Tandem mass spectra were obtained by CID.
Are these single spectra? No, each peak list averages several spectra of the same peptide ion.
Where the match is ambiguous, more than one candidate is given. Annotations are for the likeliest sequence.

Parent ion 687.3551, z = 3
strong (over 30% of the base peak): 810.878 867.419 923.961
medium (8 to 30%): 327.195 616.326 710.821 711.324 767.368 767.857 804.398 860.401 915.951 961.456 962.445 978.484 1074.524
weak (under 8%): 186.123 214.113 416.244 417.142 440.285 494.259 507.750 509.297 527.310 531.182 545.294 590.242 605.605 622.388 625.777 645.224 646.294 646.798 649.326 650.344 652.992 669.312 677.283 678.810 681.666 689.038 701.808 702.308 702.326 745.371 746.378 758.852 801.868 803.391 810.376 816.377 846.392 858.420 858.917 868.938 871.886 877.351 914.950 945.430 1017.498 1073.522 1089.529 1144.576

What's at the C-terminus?
R = arginine.

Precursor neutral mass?
Mass (neutral) 2059.043 Da, computed as (m/z − 1.00728) × 3.

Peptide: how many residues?
Length: 18 residues.

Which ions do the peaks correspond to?
y3 = 416.244; y4 = 545.294; y5 = 616.326; y6 = 745.371; y7 = 860.401; y8 = 961.456; y9 = 1089.529; y11^2 = 646.294; y12^2 = 710.821; y13^2 = 767.368; y14^2 = 810.878; y15^2 = 867.419; y16^2 = 923.961; b2 = 214.113; b3 = 327.195; b4 = 440.285; b5 = 527.310; y12-18^2 = 701.808; y12-17^2 = 702.326; y13-17^2 = 758.852; y14-18^2 = 801.868; y15-18^2 = 858.420; y15-17^2 = 858.917; y16-18^2 = 914.950; b5-18 = 509.297; b6-18 = 622.388; b12-18^2 = 649.326; a2 = 186.123; prec-17^3 = 681.666; y11^2+i = 646.798; y12-18^2+i = 702.308; y12^2+i = 711.324; y13^2+i = 767.857

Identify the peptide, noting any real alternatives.
NVLLSIESDKTDEAELQR (confidence 99%)

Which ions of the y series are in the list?
y3, y4, y5, y6, y7, y8, y9, y11, y12, y13, y14, y15 and y16.

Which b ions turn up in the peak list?
b2, b3, b4 and b5.

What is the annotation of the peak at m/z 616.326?
m/z 616.326, ion y5, the last 5 residues (AELQR), charge 1+.